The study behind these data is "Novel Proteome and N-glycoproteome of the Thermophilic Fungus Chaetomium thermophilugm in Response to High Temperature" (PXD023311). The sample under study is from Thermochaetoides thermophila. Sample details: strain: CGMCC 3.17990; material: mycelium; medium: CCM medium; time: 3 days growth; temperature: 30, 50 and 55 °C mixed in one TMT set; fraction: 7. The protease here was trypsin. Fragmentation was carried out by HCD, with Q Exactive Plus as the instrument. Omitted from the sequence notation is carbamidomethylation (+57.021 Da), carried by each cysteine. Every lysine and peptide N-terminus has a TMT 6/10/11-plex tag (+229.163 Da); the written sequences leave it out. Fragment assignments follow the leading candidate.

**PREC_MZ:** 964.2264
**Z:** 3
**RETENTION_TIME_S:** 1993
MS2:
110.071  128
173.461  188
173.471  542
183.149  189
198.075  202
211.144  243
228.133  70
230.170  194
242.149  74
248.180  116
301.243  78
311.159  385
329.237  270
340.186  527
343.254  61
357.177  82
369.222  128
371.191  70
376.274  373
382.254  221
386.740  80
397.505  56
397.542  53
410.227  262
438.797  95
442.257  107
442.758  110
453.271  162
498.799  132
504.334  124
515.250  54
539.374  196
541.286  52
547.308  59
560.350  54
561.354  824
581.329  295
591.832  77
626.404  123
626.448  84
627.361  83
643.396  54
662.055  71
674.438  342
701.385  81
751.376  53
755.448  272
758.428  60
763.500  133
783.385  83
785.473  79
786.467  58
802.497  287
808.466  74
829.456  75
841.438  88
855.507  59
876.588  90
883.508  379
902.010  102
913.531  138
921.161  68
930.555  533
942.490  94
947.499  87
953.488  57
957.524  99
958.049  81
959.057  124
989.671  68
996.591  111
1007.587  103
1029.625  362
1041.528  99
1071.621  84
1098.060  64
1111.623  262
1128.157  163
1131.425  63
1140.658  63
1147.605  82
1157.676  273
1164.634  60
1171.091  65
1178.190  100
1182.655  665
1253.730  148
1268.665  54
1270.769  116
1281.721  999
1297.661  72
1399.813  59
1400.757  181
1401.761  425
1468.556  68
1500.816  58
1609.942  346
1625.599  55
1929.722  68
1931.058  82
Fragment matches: 183.149: internal PL-CO | 211.144: internal PL | 228.133: internal QV | 230.170: cleaved tag | 242.149: internal QL | 301.243: a1 | 329.237: b1 | 340.186: internal PIE | 357.177: internal QLD | 371.191: internal EQL | 376.274: y1 | 453.271: internal PIEI | 504.334: y2 | 539.374: b3 | 561.354: y3 | 581.329: internal PIEIQ | 626.404: b4 | 674.438: y4 | 755.448: b5 | 785.473: y5-NH3 | 802.497: y5 | 855.507: a6 | 883.508: b6 | 913.531: y6-NH3 | 930.555: y6 | 996.591: b7 | 1029.625: y7 | 1111.623: b8 | 1140.658: y8-NH3 | 1157.676: y8 | 1164.634: b9-H2O | 1182.655: b9 | 1253.730: y9-NH3 | 1270.769: y9 | 1281.721: b10 | 1399.813: y10 | 1609.942: y12
Putative IDs:
1. VPLSEQLDAVPIEIQVQQLGQK, 99%
PTMs: only the fixed ones | Molecular formula: C124[13C]8H222N30[15N]2O39 | Calculated mass: 2889.6581 Da | Precursor error: -0.3 ppm | Intensity explained: 58% | Cleavages seen: 19 of 21 | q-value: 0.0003 | Source protein: Aspartic-type endopeptidase-like protein (CTHT_0016370, G0S288) | Species: Chaetomium thermophilum | Precursor neutral mass: 2889.657 Da | Order taken from the database: P2-L3, P11-I12